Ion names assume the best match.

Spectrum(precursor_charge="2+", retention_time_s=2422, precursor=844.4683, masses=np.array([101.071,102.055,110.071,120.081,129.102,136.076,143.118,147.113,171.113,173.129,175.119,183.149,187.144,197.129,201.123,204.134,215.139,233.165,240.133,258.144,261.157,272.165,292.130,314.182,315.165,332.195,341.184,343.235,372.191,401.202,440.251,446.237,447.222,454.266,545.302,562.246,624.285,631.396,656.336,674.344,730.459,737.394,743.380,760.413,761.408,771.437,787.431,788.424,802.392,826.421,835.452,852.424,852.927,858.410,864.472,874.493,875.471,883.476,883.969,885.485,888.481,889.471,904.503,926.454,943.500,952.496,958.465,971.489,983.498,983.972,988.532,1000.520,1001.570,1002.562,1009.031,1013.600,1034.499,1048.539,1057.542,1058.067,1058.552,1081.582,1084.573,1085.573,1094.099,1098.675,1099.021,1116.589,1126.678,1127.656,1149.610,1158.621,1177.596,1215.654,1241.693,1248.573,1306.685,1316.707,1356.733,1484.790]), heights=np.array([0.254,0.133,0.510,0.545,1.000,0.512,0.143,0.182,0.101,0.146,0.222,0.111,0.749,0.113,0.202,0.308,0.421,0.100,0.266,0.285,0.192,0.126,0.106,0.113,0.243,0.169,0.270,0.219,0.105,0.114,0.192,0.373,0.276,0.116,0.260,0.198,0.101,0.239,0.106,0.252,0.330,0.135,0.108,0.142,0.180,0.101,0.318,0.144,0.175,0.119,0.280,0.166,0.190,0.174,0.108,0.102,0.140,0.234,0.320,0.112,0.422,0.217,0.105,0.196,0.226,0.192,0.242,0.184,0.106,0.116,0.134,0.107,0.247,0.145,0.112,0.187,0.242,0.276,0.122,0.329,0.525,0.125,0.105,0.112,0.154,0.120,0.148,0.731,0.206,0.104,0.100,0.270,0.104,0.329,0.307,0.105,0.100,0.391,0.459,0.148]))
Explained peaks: 147.113 = y1 +K, 204.134 = y2 +G, 332.195 = y3 +Q, 447.222 = y4 +D, 562.246 = y5 +D, 958.465 = y8 +PWI, 1057.542 = y9 +V, 737.394 = y12^2 +LFR, 215.139 = b2 +TI, 631.396 = b5 +LFR, 730.459 = b6 +V, 1013.600 = b8 +PW, 1126.678 = b9 +I, 1241.693 = b10 +D, 1356.733 = b11 +D, 1484.790 = b12 +Q, 129.102 = y1-H2O, 314.182 = y3-H2O, 315.165 = y3-NH3, 197.129 = b2-H2O, 187.144 = a2, 835.452 = precursor-H2O^2, 101.071 = Q immonium, 120.081 = F immonium
Call: TILFRVPWIDDQGK
Estimated confidence: fairly high
Formula: C79H122N20O21 | Calculated mass: 1686.9093 Da | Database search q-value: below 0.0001 | Protein's organism: Akkermansia muciniphila | Measured neutral mass: 1686.922 Da | Order not shown by the fragments: T1-I2, L3-R5, P7-W8

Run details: The sample under study is from Akkermansia muciniphila ATCC BAA-835. The sample: strain: MucT (ATCC BAA-835); material: cells; medium: basal medium; treatment: vehicle control; time: 21 h. Digestion: trypsin. Instrument and fragmentation method: Orbitrap Exploris 480, HCD.